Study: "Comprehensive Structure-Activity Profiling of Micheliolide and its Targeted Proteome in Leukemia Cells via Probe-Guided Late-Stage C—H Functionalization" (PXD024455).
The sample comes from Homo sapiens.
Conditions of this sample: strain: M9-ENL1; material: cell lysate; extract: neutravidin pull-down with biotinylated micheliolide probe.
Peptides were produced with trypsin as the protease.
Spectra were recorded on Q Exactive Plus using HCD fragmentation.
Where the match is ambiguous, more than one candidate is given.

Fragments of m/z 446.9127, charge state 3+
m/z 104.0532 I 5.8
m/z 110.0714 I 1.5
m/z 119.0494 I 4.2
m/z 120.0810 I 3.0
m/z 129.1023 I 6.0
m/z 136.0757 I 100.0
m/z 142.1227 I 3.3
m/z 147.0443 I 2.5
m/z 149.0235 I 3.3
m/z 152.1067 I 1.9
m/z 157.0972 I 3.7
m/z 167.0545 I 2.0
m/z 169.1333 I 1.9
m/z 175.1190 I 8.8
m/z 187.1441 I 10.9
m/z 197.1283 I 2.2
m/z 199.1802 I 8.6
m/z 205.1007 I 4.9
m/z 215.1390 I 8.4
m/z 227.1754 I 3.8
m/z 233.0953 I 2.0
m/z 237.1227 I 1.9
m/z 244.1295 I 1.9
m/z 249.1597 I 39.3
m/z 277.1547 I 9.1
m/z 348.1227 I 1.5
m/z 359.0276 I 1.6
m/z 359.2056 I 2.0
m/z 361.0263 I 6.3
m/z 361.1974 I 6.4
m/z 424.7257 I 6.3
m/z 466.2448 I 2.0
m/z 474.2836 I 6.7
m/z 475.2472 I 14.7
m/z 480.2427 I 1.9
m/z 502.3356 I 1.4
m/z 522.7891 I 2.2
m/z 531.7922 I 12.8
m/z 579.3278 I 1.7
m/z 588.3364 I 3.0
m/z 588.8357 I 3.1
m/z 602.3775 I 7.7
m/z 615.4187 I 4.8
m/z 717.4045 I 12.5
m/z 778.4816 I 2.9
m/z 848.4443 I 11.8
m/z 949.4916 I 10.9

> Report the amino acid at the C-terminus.
Arginine, i.e. R.

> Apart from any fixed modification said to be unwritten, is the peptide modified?
None.

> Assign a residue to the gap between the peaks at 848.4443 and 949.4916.
Between the peaks lies a gap of 101.0473, matching threonine (T), for which the residue mass is 101.0477.

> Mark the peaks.
175.1190 is y_1 +R, 361.1974 is y_2 +W, 474.2836 is y_3 +L, 602.3775 is y_4 +K, 717.4045 is y_5 +D, 359.2056 is y_5++, 848.4443 is y_6 +M, 424.7257 is y_6++, 949.4916 is y_7 +T, 475.2472 is y_7++, 531.7922 is y_8++ +L, 588.3364 is y_9++ +L, 277.1547 is b_2 +YL, 466.2448 is y_7-H2O++, 522.7891 is y_8-H2O++, 579.3278 is y_9-H2O++, 249.1597 is a_2, 187.1441 is internal LT-CO, 197.1283 is internal LT-H2O, 199.1802 is internal LL-CO, 205.1007 is internal TM-CO, 215.1390 is internal LT, 227.1754 is internal LL, 233.0953 is internal TM, 244.1295 is internal DK, 348.1227 is internal TMD, 104.0532 is M immonium, 136.0757 is Y immonium, 588.8357 is y_9++ iso1

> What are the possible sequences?
1. YLLTMDKLWR (prob. 0.99)

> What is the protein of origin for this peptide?
SUMO-activating enzyme subunit 2 (UBA2, Q9UBT2), residues 265 to 274.

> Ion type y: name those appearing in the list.
y1, y2, y3, y4, y5, y6, y7, y8 and y9.

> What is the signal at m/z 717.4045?
Ion: y_5. m/z: 717.4045. Corresponds to the last 5 residues (DKLWR), charge 1+.